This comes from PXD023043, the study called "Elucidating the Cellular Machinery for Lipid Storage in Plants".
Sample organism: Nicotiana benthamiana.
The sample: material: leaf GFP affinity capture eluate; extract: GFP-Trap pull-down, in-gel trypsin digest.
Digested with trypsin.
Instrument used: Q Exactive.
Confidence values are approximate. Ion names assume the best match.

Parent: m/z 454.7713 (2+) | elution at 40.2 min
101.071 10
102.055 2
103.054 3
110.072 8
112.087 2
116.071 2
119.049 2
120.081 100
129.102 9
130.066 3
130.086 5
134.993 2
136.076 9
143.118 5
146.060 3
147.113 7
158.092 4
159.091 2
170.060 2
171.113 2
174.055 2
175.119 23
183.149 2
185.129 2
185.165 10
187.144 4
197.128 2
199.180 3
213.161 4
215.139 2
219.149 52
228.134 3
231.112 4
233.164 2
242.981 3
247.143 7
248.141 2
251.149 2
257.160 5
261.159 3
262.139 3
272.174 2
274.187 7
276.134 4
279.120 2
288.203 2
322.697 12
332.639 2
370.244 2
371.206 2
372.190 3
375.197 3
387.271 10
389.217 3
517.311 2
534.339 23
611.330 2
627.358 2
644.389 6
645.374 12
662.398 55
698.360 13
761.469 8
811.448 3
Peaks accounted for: [(175.119, "y1 +R"), (274.187, "y2 +V"), (387.271, "y3 +L"), (534.339, "y4 +F"), (662.398, "y5 +Q"), (761.469, "y6 +V"), (247.143, "b2 +FV"), (158.092, "y1-NH3"), (257.160, "y2-NH3"), (370.244, "y3-NH3"), (517.311, "y4-NH3"), (645.374, "y5-NH3"), (219.149, "a2"), (185.165, "internal-LV-CO"), (213.161, "internal-LV"), (228.134, "internal-VQ"), (233.164, "internal-FL-CO"), (248.141, "internal-QF-CO"), (261.159, "internal-FL"), (276.134, "internal-QF"), (389.217, "internal-QFL"), (101.071, "immonium Q"), (112.087, "immonium R-NH3"), (120.081, "immonium F")]
Suggested sequence: FVQFLVR (high)
PTMs: none; Elemental formula: C45H69N11O9; Matched intensity: 71%; Bonds covered: 6 of 6; Order not shown by the fragments: none